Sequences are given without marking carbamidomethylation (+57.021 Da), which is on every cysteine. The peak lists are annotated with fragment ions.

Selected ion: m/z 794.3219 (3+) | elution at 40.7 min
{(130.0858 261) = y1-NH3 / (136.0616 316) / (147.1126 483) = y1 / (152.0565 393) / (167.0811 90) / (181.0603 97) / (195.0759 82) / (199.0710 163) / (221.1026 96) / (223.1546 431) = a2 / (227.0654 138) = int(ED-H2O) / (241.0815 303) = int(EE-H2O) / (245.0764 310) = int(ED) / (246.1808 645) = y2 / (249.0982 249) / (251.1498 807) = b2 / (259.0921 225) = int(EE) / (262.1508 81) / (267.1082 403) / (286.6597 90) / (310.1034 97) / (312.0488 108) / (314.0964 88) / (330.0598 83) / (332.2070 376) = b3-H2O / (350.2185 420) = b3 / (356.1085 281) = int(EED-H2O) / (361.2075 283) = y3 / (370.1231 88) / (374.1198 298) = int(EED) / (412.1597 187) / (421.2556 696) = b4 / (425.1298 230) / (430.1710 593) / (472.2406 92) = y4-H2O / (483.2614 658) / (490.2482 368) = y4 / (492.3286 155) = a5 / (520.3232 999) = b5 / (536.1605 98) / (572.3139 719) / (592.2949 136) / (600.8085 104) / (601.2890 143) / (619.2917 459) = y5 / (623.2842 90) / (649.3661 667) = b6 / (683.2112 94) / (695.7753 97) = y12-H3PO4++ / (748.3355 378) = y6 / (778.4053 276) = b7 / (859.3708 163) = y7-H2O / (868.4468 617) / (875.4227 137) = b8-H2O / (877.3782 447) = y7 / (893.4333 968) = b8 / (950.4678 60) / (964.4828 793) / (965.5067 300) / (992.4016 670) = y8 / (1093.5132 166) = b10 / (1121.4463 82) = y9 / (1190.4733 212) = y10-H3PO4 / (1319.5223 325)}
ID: HLVAVEEDAES(+79.97)EDEEEEDVK
Match probability: 99%
PTMs: phosphorylation on S11 | Chemical formula: C94H146N23O47P | Monoisotopic mass: 2379.9479 Da | Precursor error: -1.7 ppm | Intensity explained: 62% | Backbone bonds with an ion: 17 of 19 | Protein match: Nucleophosmin (NPM1, P06748) | Organism: Homo sapiens | Measured neutral mass: 2379.944 Da | Termini: one end was not made by the enzyme | Order taken from the database: H1-L2, A9-E10

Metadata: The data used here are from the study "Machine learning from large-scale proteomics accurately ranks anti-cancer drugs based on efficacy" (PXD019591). The sample originates from Homo sapiens. The sample: material: cancer cell line. The digestion used trypsin. Acquisition was done on Q Exactive Plus.